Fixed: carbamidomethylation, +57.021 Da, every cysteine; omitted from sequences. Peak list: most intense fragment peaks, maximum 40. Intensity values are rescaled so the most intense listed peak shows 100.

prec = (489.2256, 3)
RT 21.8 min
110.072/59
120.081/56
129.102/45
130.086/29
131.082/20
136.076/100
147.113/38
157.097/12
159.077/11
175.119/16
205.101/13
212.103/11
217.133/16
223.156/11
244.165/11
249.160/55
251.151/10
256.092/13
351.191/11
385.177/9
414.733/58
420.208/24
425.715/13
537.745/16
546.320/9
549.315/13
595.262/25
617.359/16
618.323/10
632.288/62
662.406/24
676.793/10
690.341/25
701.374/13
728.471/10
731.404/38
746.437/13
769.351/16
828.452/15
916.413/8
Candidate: LYDSAFHPDTGDK
Match confidence: 0.99
PTMs: none
Theoretical neutral mass: 1464.6521 Da
Matched intensity: 61%
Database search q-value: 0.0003
Assigned peaks: 110.072 imm. H, 120.081 imm. F, 129.102 y1-H2O, 130.086 y1-NH3, 131.082 int SA-CO, 136.076 imm. Y, 147.113 y1, 159.077 int SA, 249.160 a2, 385.177 y7 2+, 420.208 y4, 537.745 y10 2+, 595.262 y11 2+, 632.288 y6, 676.793 y12 2+, 769.351 y7, 916.413 y8

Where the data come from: Protein cleavage by trypsin. Source instrument: Q Exactive Plus.